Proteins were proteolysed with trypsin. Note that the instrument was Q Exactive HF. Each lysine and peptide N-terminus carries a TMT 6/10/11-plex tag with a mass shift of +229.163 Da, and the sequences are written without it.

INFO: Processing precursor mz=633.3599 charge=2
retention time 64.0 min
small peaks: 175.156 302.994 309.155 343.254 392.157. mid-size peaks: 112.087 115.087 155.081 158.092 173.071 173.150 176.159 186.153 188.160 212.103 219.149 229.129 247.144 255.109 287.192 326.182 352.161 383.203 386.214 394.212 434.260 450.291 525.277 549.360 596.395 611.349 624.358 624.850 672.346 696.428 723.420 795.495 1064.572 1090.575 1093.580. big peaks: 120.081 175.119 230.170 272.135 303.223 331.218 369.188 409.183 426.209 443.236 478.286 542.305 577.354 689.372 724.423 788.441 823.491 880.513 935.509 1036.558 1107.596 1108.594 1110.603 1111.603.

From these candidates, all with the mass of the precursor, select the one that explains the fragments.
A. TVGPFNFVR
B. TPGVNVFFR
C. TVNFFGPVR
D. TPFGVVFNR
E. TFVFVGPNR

Selected: E, TFVFVGPNR.

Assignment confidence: very high
Interpreted peaks:
112.087  immonium R-NH3
120.081  immonium F
155.081  int. GP
158.092  y1-NH3
175.119  y1
212.103  int. PN
219.149  int. FV-CO
230.170  cleaved tag
247.144  int. FV
272.135  y2-NH3
303.223  a1
331.218  b1
369.188  y3-NH3
386.214  y3
394.212  int. FVF
426.209  y4-NH3
443.236  y4
450.291  a2
478.286  b2
525.277  y5-NH3
542.305  y5
549.360  a3
577.354  b3
624.358  p-H2O++
624.850  p-NH3++
672.346  y6-NH3
689.372  y6
696.428  a4
724.423  b4
788.441  y7
795.495  a5
823.491  b5
880.513  b6
935.509  y8